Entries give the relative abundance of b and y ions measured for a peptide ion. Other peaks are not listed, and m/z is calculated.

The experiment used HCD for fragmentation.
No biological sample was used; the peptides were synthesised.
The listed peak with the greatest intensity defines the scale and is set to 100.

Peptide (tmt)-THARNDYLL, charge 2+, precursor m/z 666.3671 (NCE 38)
132.102 Th / 2 = y1
245.186 Th / 3 = y2
331.218 Th / 7 = b1
348.211 Th / 5 = b4²⁺
397.214 Th / 2 = y6²⁺
405.233 Th / 4 = b5²⁺
462.746 Th / 100 = b6²⁺
468.277 Th / 7 = b2
539.314 Th / 4 = b3
544.278 Th / 24 = b7²⁺
600.820 Th / 16 = b8²⁺
864.457 Th / 3 = y7
924.485 Th / 3 = b6
1001.516 Th / 7 = y8
1087.548 Th / 2 = b7

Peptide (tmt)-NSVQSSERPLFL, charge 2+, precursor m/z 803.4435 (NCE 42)
132.102 Th / 8 = y1
279.170 Th / 42 = y2
344.213 Th / 85 = b1
431.245 Th / 100 = b2
489.307 Th / 25 = y4
530.314 Th / 81 = b3
559.294 Th / 36 = b8²⁺
645.408 Th / 34 = y5
658.372 Th / 88 = b4
664.362 Th / 10 = b10²⁺
737.896 Th / 11 = b11²⁺
745.404 Th / 41 = b5
832.436 Th / 26 = b6
861.483 Th / 9 = y7
948.515 Th / 26 = y8
961.479 Th / 29 = b7
1076.573 Th / 22 = y9
1175.642 Th / 17 = y10
1262.674 Th / 20 = y11

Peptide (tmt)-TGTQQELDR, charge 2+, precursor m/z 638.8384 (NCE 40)
175.119 Th / 100 = y1
290.146 Th / 6 = y2
331.218 Th / 13 = b1
388.239 Th / 5 = b2
403.230 Th / 19 = y3
489.287 Th / 16 = b3
532.273 Th / 5 = y4
617.346 Th / 28 = b4
660.331 Th / 4 = y5
745.404 Th / 19 = b5
788.390 Th / 5 = y6
874.447 Th / 25 = b6
889.437 Th / 2 = y7
946.459 Th / 13 = y8
987.531 Th / 5 = b7
1102.558 Th / 22 = b8

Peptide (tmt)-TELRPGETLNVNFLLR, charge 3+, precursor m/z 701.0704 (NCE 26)
175.119 Th / 69 = y1
365.226 Th / 54 = b4²⁺
460.260 Th / 77 = b2
506.785 Th / 31 = b7²⁺
557.309 Th / 8 = b8²⁺
662.398 Th / 15 = y5
670.872 Th / 15 = b10²⁺
686.883 Th / 8 = y12²⁺
777.428 Th / 38 = b12²⁺
821.475 Th / 100 = y14²⁺
850.962 Th / 38 = b13²⁺
875.510 Th / 15 = y7
885.997 Th / 8 = y15²⁺
907.504 Th / 38 = b14²⁺
964.046 Th / 31 = b15²⁺
988.594 Th / 8 = y8
1089.641 Th / 8 = y9
1372.758 Th / 8 = y12

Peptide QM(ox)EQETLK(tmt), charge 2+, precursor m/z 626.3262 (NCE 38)
276.101 Th / 14 = b2
376.276 Th / 100 = y1
405.144 Th / 17 = b3
489.360 Th / 63 = y2
590.407 Th / 96 = y3
719.450 Th / 65 = y4
847.509 Th / 23 = y5
976.551 Th / 28 = y6

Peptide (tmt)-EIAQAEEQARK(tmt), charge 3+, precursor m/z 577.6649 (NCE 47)
266.692 Th / 2 = y2²⁺
302.211 Th / 3 = y3²⁺
359.213 Th / 100 = b1
366.240 Th / 10 = y4²⁺
376.276 Th / 64 = y1
430.761 Th / 11 = y5²⁺
472.297 Th / 59 = b2
530.801 Th / 1 = y7²⁺
532.377 Th / 1 = y2
543.334 Th / 66 = b3
603.414 Th / 3 = y3
630.349 Th / 5 = y9²⁺
671.393 Th / 46 = b4
686.891 Th / 3 = y10²⁺
731.473 Th / 4 = y4
742.430 Th / 18 = b5
860.515 Th / 3 = y5
871.472 Th / 10 = b6
989.558 Th / 2 = y6
1000.515 Th / 4 = b7
1060.595 Th / 7 = y7
1128.573 Th / 2 = b8
1188.653 Th / 2 = y8
1199.611 Th / 3 = b9
1259.691 Th / 4 = y9

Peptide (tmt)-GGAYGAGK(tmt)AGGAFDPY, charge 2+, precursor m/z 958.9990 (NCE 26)
279.134 Th / 3 = y2
415.250 Th / 1 = b3
560.829 Th / 1 = b8²⁺
578.314 Th / 2 = b4
596.348 Th / 2 = b9²⁺
653.369 Th / 2 = b11²⁺
688.888 Th / 4 = b12²⁺
762.422 Th / 6 = b13²⁺
819.936 Th / 100 = b14²⁺

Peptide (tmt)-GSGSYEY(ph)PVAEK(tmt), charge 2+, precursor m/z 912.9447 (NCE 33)
287.192 Th / 21 = b1
374.224 Th / 28 = b2
376.276 Th / 100 = y1
431.245 Th / 23 = b3
505.318 Th / 52 = y2
518.277 Th / 34 = b4
576.355 Th / 60 = y3
681.341 Th / 29 = b5
772.477 Th / 80 = y5
810.383 Th / 61 = b6
1015.506 Th / 20 = y6
1053.413 Th / 49 = b7
1144.549 Th / 5 = y7
1249.534 Th / 12 = b9
1307.612 Th / 7 = y8
1320.571 Th / 14 = b10
1449.614 Th / 16 = b11
1451.666 Th / 7 = y10

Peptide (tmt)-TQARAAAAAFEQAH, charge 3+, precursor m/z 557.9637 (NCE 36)
156.077 Th / 100 = y1
227.114 Th / 22 = y2
331.218 Th / 2 = b1
343.711 Th / 5 = b4²⁺
355.172 Th / 2 = y3
414.748 Th / 2 = b6²⁺
450.267 Th / 2 = b7²⁺
459.276 Th / 2 = b2
484.215 Th / 2 = y4
485.785 Th / 8 = b8²⁺
521.304 Th / 36 = b9²⁺
530.314 Th / 1 = b3
594.838 Th / 36 = b10²⁺
631.283 Th / 2 = y5
659.359 Th / 64 = b11²⁺
702.321 Th / 1 = y6
723.389 Th / 62 = b12²⁺
758.907 Th / 22 = b13²⁺
773.358 Th / 1 = y7
1041.600 Th / 3 = b9
1188.669 Th / 1 = b10
1317.711 Th / 4 = b11

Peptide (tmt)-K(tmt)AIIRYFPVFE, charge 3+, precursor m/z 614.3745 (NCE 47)
148.060 Th / 44 = y1
294.218 Th / 21 = b1²⁺
295.129 Th / 37 = y2
329.736 Th / 40 = b2²⁺
386.278 Th / 100 = b3²⁺
442.820 Th / 55 = b4²⁺
491.250 Th / 3 = y4
520.871 Th / 44 = b5²⁺
587.428 Th / 19 = b1
602.403 Th / 13 = b6²⁺
658.465 Th / 13 = b2
675.937 Th / 8 = b7²⁺
724.463 Th / 10 = b8²⁺
771.549 Th / 13 = b3
773.997 Th / 2 = b9²⁺
884.633 Th / 8 = b4